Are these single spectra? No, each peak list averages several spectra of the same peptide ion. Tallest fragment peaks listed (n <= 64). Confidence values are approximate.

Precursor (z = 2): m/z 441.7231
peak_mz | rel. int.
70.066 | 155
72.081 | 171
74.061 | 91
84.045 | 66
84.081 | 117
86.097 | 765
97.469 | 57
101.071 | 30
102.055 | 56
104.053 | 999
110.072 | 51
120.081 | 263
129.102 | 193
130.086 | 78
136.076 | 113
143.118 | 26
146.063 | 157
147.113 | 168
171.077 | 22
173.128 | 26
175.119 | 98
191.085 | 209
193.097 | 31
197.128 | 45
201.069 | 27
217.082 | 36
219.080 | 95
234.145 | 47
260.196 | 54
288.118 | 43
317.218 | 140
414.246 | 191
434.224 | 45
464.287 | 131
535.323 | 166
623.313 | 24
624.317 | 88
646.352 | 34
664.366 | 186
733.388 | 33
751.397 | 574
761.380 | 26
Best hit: MSEAFGLK
Confidence in the match: confident
PTMs: none
Bonds covered: 7 of 7
Protein's organism: Escherichia coli
Order not fixed by the main ion series: none
Marked peaks:
immonium E-18: 84.045
immonium K-17: 84.081
immonium L/I: 86.097
immonium E: 102.055
immonium M: 104.053
immonium F: 120.081
y1-18: 129.102
y1-17: 130.086
y1: 147.113
a2: 191.085
b2-18: 201.069
int. SE: 217.082
b2: 219.080
y2: 260.196
int. SEA: 288.118
y3: 317.218
y4: 464.287
y5: 535.323
y6-18: 646.352
y6: 664.366
y7-18: 733.388
y7: 751.397

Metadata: The sample was taken from Escherichia coli. Ions fragmented via HCD.